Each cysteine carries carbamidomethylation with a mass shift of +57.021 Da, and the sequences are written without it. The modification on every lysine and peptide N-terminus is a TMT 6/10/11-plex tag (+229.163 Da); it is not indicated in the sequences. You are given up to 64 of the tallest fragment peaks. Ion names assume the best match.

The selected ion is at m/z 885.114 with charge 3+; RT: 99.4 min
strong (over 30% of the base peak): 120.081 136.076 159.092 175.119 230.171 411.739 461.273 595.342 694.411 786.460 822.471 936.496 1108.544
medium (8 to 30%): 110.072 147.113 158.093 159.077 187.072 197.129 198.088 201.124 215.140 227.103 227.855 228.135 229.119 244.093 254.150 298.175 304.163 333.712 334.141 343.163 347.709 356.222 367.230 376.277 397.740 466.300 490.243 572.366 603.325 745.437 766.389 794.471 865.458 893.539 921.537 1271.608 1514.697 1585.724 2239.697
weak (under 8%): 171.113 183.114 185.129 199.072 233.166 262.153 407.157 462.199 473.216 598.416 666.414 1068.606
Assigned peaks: 175.12 y1, 304.16 y2, 490.24 y3, 603.33 y4, 766.39 y5, 865.46 y6, 936.50 y7, 1108.54 y9, 1271.61 y10, 1514.70 y12, 1585.72 y13, 367.23 b1, 466.30 b2, 595.34 b3, 298.18 b3²⁺, 694.41 b4, 347.71 b4²⁺, 822.47 b5, 411.74 b5²⁺, 921.54 b6, 461.27 b6²⁺, 1068.61 b7, 158.09 y1-NH3, 473.22 y3-NH3, 666.41 a4, 794.47 a5, 893.54 a6, 159.08 AD-CO internal, 171.11 AV internal, 187.07 AD internal, 201.12 VE-CO internal, 228.14 VQ internal, 229.12 VE internal, 244.09 DQ internal, 334.14 FAD internal, 343.16 GDAV internal, 407.16 DQY internal, 462.20 FADQ internal, 110.07 immonium H, 120.08 immonium F, 136.08 immonium Y, 159.09 immonium W, 230.17 tag ion
Interpretation: HVEVQVFADQYGDAVYLWER
Confidence: firm
Alternatives: none found
Modified residues: only the fixed ones
Protein match: GM14617p (Mccc1, Q9V9T5)
Residues: 233-252
Neutral mass: 2652.320 Da
Residues the ladder does not order: D9-Q10, G12-D13

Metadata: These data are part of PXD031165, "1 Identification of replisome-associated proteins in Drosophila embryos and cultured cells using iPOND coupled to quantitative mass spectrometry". Material from Drosophila melanogaster was analysed. Digestion protease: trypsin. The technique used to fragment the peptides was HCD.